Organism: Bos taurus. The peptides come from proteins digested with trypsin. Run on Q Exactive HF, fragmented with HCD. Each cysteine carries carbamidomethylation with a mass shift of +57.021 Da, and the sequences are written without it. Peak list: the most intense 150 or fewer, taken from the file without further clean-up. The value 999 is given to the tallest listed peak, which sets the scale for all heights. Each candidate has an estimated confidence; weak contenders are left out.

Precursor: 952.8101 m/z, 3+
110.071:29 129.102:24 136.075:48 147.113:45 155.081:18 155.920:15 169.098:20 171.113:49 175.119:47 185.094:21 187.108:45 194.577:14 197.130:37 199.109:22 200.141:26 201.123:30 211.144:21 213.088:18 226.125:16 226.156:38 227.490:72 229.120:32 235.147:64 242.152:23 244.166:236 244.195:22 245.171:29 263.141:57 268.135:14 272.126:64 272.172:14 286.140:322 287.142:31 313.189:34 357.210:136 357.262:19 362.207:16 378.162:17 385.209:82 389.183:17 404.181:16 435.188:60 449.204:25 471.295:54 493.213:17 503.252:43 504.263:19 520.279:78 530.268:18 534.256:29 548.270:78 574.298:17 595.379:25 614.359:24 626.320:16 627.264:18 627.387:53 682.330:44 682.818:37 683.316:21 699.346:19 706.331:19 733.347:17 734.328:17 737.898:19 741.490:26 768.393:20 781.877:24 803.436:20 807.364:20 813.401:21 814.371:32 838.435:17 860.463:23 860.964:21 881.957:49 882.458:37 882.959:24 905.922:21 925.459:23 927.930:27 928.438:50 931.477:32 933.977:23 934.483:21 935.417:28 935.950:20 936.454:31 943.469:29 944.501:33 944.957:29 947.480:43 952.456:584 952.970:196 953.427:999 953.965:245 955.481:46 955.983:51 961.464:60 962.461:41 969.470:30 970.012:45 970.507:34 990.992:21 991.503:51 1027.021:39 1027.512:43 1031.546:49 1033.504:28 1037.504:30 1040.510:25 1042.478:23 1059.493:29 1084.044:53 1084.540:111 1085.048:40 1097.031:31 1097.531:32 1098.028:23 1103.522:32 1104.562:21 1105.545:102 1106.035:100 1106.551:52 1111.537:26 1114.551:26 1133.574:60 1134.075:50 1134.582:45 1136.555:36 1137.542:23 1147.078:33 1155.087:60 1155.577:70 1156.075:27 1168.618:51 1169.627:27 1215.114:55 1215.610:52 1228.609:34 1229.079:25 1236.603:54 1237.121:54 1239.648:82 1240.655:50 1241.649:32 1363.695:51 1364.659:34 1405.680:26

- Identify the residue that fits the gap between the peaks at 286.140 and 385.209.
  gap=99.069; residue=valine (V); residue mass=99.068

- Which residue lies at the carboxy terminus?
  K, lysine.

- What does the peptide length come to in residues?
  The peptide has 27 residues.

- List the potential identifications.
  LGDVYVNDAFGTAHR(+0.98)AHSSMVGVNLPK (0.85)

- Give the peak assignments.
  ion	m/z
imm H	110.071
y1-H2O	129.102
imm Y	136.075
y1	147.113
b2	171.113
y2-H2O	226.156
y2	244.166
y2 M+1	245.171
b3-H2O	268.135
int GDV	272.126
b3	286.140
b3 M+1	287.142
int VYV	362.207
b4	385.209
int GDVY	435.188
y4	471.295
int HR(+0.98)AH	503.252
a5	520.279
b5-H2O	530.268
b5	548.270
y6	627.387
y17^2	881.957
y17^2 M+1	882.458
y17^2 M+2	882.959
y18^2	955.481
y18^2 M+1	955.983
y19^2	990.992
y10	1031.546
y21-NH3^2	1097.031
y21-NH3^2 M+1	1097.531
y21-NH3^2 M+2	1098.028
y21^2	1105.545
y22^2	1155.087
y11	1168.618
y11 M+1	1169.627
y23^2	1236.603
y12	1239.648
y12 M+1	1240.655
y12 M+2	1241.649

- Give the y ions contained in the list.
  y1, y2, y4, y6, y10, y11, y12, y17, y18, y19, y21, y22 and y23.